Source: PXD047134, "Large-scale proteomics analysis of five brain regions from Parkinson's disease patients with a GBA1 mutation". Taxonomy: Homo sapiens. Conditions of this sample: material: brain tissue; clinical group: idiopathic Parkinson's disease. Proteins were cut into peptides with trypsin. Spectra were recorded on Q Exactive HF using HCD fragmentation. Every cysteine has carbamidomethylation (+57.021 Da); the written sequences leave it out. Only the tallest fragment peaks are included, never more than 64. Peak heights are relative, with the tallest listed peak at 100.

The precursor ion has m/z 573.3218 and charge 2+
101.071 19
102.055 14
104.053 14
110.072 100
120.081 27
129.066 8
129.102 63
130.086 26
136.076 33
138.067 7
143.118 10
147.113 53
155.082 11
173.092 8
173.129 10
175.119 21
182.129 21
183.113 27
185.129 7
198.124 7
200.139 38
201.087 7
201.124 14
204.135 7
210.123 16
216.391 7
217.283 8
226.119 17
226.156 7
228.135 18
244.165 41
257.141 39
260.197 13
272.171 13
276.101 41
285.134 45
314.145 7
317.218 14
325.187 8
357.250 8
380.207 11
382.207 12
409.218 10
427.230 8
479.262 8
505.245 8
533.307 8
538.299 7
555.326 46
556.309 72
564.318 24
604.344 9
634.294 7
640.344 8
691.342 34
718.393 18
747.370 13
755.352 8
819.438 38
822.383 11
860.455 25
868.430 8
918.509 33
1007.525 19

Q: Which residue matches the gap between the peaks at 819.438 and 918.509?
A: Gap of 99.071 observed, consistent with residue mass 99.068 for valine (V).

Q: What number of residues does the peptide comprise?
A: Number of residues: 10.

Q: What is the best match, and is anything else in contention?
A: QVVTNACLIK
P(correct): 99%

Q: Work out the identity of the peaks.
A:
129.102: y1-H2O
147.113: y1
819.438: y7
200.139: a2
918.509: y8
130.086: y1-NH3
564.318: parent-H2O^2
101.071: a1
228.135: b2
718.393: y6
210.123: b2-H2O
260.197: y2
604.344: y5
533.307: y4
868.430: b8-H2O
755.352: b7-H2O

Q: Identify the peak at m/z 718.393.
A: That peak, m/z 718.393, is y6: the last 6 residues (NACLIK), charge 1+.